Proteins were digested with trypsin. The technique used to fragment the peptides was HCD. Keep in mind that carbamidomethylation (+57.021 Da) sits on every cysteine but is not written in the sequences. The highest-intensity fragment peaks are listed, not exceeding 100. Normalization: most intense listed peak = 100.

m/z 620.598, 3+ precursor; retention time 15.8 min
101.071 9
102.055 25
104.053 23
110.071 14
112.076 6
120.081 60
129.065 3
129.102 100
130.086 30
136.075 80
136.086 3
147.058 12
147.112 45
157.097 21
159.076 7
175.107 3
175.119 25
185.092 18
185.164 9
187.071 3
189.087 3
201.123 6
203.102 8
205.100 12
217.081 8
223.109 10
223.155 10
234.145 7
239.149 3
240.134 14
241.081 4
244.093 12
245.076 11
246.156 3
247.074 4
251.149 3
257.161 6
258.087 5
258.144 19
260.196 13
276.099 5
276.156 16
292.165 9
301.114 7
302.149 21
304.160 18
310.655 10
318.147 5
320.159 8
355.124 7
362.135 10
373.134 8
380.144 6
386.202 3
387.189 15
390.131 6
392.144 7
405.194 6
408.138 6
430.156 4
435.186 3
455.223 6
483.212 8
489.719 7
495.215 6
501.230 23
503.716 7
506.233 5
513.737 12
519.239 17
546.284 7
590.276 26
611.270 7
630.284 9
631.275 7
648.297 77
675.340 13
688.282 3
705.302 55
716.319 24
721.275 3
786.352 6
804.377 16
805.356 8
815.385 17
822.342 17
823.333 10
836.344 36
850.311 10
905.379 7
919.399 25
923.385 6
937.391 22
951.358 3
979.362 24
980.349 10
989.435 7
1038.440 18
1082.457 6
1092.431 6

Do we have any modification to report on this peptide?
Yes, carbamylation on the N-terminus.

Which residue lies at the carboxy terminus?
Lysine (K).

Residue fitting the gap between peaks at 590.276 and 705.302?
The observed gap, 115.026, agrees with the residue mass of aspartate (D), 115.027.

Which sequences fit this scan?
(carb)-KQEDFMTTMDANEEK (confident)

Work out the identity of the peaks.
129.102 is y1-H2O | 120.081 is Imm-F | 705.302 is y6 | 147.112 is y1 | 836.344 is y7 | 130.086 is y1-NH3 | 590.276 is y5 | 102.055 is Imm-E | 501.230 is y4-H2O | 104.053 is Imm-M | 937.391 is y8 | 258.144 is y2-H2O | 1038.440 is y9 | 822.342 is b6 | 519.239 is y4 | 276.156 is y2 | 387.189 is y3-H2O | 101.071 is Imm-Q | 373.134 is internal QED | 203.102 is y3²⁺ | 355.124 is internal QED-H2O | 392.144 is internal EDF | 301.114 is internal DAN | 905.379 is b7-H2O | 503.716 is b8-H2O²⁺ | 405.194 is y3 | 923.385 is b7 | 430.156 is internal DANE | 688.282 is y6-NH3

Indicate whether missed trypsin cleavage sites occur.
1, located after K1.